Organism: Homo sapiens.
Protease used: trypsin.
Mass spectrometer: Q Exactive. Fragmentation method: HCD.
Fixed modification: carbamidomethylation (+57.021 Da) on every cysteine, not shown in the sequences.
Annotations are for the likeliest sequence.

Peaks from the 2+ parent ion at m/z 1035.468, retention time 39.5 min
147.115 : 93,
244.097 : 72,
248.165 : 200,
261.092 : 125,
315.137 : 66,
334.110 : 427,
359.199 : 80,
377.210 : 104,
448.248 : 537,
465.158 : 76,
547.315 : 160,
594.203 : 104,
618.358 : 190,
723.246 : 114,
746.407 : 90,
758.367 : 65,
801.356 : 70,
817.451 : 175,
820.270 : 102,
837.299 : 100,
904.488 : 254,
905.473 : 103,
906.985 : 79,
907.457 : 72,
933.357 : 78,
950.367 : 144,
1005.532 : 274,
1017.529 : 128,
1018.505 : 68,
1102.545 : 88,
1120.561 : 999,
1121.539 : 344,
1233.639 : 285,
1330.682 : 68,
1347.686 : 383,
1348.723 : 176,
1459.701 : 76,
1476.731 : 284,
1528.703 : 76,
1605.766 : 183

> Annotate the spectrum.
[(147.115, "y1"), (248.165, "y2"), (377.210, "y3"), (448.248, "y4"), (547.315, "y5"), (618.358, "y6"), (746.407, "y7"), (817.451, "y8"), (904.488, "y9"), (1005.532, "y10"), (1120.561, "y11"), (1233.639, "y12"), (1347.686, "y13"), (1476.731, "y14"), (1605.766, "y15"), (334.110, "b3"), (465.158, "b4"), (594.203, "b5"), (723.246, "b6"), (837.299, "b7"), (950.367, "b8"), (359.199, "y3-18"), (1102.545, "y11-18"), (1330.682, "y13-17"), (1459.701, "y14-17"), (820.270, "b7-17"), (933.357, "b8-17"), (244.097, "internal-EN"), (261.092, "internal-ME")]

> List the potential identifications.
SDMMEENIDTSAQAVAETK (prob. 99%)

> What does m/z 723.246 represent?
The m/z 723.246 peak is b6, meaning the first 6 residues (SDMMEE), charge 1+.

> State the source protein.
High mobility group nucleosome-binding domain-containing protein 5 (HMGN5, P82970), residues 49 to 67.

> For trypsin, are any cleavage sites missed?
No missed sites.

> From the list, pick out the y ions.
y1, y2, y3, y4, y5, y6, y7, y8, y9, y10, y11, y12, y13, y14 and y15.